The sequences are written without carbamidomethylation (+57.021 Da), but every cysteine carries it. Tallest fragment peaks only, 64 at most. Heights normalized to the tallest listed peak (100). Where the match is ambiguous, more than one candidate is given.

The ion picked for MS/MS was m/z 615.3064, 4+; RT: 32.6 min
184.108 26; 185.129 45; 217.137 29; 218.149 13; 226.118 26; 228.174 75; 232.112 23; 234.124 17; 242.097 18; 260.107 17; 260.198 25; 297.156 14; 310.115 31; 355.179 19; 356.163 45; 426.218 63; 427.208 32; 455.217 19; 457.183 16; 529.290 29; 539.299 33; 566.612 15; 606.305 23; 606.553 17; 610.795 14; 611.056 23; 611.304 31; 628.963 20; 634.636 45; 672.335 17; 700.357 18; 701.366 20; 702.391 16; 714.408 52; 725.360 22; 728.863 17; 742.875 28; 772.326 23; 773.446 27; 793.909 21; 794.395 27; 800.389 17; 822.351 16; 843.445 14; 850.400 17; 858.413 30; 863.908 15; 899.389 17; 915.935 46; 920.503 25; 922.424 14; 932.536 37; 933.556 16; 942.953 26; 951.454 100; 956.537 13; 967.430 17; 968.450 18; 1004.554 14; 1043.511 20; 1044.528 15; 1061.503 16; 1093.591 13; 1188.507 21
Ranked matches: {"QMIAIADENQNHHLEPEEVLK": "secure"}
PTMs: none
Formula: C105H168N30O36S
Calculated mass: 2457.1958 Da
Precursor mass error: +0.3 ppm
Cleavages seen: 12 of 20
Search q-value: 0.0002
Measured neutral mass: 2457.196 Da
Order taken from the database: Q1-M2, N9-H12, P16-V19, L20-K21
What each peak is: 260.20 (y2 +LK), 714.41 (y6), 843.45 (y7 +E), 956.54 (y8 +L), 1093.59 (y9 +H), 793.91 (y13(2+)), 858.41 (y14(2+) +E), 915.94 (y15(2+) +D), 951.45 (y16(2+) +A), 634.64 (y16(3+)), 672.34 (y17(3+) +I), 1043.51 (y18(2+) +A), 260.11 (b2 +QM), 942.95 (y16-NH3(2+)), 242.10 (b2-H2O), 355.18 (b3-H2O), 356.16 (b3-NH3), 426.22 (b4-H2O), 427.21 (b4-NH3), 539.30 (b5-H2O), 725.36 (b7-H2O), 968.45 (b9-H2O), 863.91 (b15-H2O(2+)), 232.11 (a2), 610.80 (prec-H2O(4+)), 611.06 (prec-NH3(4+)), 185.13 (internal IA), 455.22 (internal PEEV), 611.30 (prec-NH3(4+) M+1)

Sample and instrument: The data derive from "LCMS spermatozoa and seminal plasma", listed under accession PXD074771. Derived from Equus caballus. Sample details: material: spermatozoa (semen pellet). Protease used: trypsin. Instrument used: Q Exactive HF. Fragmentation used: HCD.